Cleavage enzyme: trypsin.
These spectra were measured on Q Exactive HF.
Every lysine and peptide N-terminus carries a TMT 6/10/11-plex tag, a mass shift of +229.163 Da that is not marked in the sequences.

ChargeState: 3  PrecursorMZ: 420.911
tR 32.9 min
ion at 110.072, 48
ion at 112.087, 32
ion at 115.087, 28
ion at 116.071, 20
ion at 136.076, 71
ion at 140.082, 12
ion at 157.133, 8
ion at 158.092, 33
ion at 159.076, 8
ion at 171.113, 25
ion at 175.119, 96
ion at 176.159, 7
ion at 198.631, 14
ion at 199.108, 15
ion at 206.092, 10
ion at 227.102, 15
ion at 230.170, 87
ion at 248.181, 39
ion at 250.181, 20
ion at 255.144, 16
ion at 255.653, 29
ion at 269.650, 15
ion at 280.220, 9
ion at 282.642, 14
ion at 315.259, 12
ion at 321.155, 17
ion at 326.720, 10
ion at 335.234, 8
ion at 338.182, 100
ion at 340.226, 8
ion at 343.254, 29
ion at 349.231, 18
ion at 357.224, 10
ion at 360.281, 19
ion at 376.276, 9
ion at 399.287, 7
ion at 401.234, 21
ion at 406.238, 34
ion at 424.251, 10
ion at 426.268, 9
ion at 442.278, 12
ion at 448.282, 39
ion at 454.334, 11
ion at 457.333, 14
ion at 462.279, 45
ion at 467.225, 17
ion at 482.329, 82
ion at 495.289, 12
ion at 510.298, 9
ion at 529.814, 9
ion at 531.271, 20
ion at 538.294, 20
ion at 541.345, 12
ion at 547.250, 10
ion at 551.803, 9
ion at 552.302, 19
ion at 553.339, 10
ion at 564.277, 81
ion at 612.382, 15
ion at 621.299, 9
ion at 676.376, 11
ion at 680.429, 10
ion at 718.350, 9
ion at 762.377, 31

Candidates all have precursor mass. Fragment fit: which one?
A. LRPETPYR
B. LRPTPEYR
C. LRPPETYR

Option B, LRPTPEYR.

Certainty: confident
Ion assignments:
112.087  R-NH3 immonium
136.076  Y immonium
158.092  y1-NH3
171.113  int. PT-CO
175.119  y1
199.108  int. PT
227.102  int. PE
230.170  cleaved tag
250.181  b2++
282.642  y4++
315.259  a1
321.155  y2-NH3
338.182  y2
340.226  b4-H2O++
343.254  b1
349.231  b4++
462.279  b6++
467.225  y3
482.329  b2-NH3
547.250  y4-NH3
564.277  y4
680.429  b4-NH3
762.377  y6
Looks chimeric with: NGHLAVVAPR, charge 3, m/z 421.59; its peaks: b2 401.234, y4 442.278, b3 538.294, y5 541.345, y6 612.382